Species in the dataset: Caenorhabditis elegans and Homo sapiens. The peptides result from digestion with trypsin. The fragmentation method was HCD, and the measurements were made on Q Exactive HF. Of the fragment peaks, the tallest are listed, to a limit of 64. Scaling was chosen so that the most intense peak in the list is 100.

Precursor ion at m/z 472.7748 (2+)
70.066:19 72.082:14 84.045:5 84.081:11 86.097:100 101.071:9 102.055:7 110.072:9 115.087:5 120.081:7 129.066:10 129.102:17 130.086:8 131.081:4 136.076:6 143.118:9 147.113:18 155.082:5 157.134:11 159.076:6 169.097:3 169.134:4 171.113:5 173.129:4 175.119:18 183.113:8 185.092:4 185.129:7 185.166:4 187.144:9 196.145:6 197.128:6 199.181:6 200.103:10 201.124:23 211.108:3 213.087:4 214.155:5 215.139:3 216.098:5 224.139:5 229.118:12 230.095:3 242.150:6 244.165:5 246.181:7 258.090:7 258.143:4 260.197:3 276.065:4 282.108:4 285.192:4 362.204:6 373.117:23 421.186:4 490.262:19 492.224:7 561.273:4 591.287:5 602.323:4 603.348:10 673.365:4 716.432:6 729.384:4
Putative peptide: EVIIGASQK, 99%
Theoretical neutral mass: 943.5338 Da
Error: +1.3 ppm
Matched intensity: 49%
Protein: Phosphatidylserine decarboxylase proenzyme, mitochondrial (psd-1, Q10949)
Taxon: Caenorhabditis elegans
Stretches of unproven order: E1-V2, G5-A6, S7-Q8
What each peak is: 72.08: immonium V; 84.05: immonium E-H2O; 84.08: immonium K-NH3; 86.10: immonium L/I; 101.07: immonium Q; 102.06: a1; 129.10: y1-H2O; 130.09: y1-NH3; 147.11: y1; 201.12: a2; 211.11: b2-H2O; 216.10: internal GAS; 229.12: b2; 242.15: internal IGA; 258.14: y2-NH3; 362.20: y3; 490.26: y5; 603.35: y6; 716.43: y7